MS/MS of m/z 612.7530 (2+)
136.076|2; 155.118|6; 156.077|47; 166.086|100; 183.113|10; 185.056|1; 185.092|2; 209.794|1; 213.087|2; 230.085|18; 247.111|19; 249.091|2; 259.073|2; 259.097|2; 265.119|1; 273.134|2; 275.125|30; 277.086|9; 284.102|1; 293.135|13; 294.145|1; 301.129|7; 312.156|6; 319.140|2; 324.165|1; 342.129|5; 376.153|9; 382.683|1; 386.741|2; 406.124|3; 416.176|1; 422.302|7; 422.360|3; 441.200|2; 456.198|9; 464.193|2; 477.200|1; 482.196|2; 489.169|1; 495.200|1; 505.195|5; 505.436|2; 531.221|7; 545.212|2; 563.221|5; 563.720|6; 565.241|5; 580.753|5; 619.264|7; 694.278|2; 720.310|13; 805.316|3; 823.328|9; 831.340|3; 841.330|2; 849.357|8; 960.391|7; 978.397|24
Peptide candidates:
1. VM[Oxidation]EETYYHH	very strong
Mods: oxidation on M2 | Molecular formula: C54H73N13O18S | Monoisotopic mass: 1223.4917 Da | Precursor error: -0.2 ppm | Explained intensity: 55% | Protein's organism: Homo sapiens | Measured neutral mass: 1223.491 Da | Order taken from the database: none
Peak annotations:
156.077: y(1)
293.135: y(2)
456.198: y(3)
619.264: y(4)
720.310: y(5)
849.357: y(6)
978.397: y(7)
563.221: y(8)(2+)
247.111: b(2)
376.153: b(3)
505.195: b(4)
275.125: y(2)-H2O
831.340: y(6)-H2O
416.176: y(6)-H2O(2+)
960.391: y(7)-H2O
531.221: y(8)-CH4SO(2+)
183.113: b(2)-CH4SO
312.156: b(3)-CH4SO
441.200: b(4)-CH4SO
477.200: a(4)
580.753: p-CH4SO(2+)
464.193: internal YYH
565.241: internal TYYH
136.076: imm(Y)
563.720: y(8)(2+) 13C

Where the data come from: Sampled organism(s): Homo sapiens. HEK cell lysates AMPylated in vitro with HYPE variants and alkyne ATP probe, enrichment and tryptic digestion, LC-MS/MS on a Q Exactive. Sample conditions: method: LC-MS/MS Q Exactive. Precursors were fragmented using HCD.